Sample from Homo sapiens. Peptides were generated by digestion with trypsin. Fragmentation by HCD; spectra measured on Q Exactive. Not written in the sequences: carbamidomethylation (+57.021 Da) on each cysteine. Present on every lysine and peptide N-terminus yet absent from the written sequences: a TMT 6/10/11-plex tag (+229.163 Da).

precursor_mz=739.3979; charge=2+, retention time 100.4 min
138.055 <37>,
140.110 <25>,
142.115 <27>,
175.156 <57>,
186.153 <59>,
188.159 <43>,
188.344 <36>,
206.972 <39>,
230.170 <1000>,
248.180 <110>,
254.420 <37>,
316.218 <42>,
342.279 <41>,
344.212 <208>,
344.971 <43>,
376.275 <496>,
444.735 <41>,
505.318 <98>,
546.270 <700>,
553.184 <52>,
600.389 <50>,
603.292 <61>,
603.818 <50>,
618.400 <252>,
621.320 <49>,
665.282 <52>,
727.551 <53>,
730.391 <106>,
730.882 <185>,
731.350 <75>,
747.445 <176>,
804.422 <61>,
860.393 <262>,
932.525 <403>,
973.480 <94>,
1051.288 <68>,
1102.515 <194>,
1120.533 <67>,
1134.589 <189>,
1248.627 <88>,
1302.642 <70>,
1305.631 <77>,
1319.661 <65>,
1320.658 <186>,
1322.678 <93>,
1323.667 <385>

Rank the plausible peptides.
  NSN[Deamidated]GQELEK - almost certain, 99%

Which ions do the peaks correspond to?
376.275,y1
505.318,y2
618.400,y3
747.445,y4
932.525,y6
1134.589,y8
344.212,b1
546.270,b3
603.292,b4
731.350,b5
860.393,b6
973.480,b7
1102.515,b8
600.389,y3-H2O
316.218,a1
730.391,precursor-H2O(2+)
730.882,precursor-NH3(2+)
230.170,cleaved tag

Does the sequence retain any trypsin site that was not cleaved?
No missed sites.

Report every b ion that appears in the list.
b1, b3, b4, b5, b6, b7 and b8.

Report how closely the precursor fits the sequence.
The calculated m/z equals 739.3986; accordingly, the error equals -0.9 ppm.

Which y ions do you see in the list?
y1, y2, y3, y4, y6 and y8.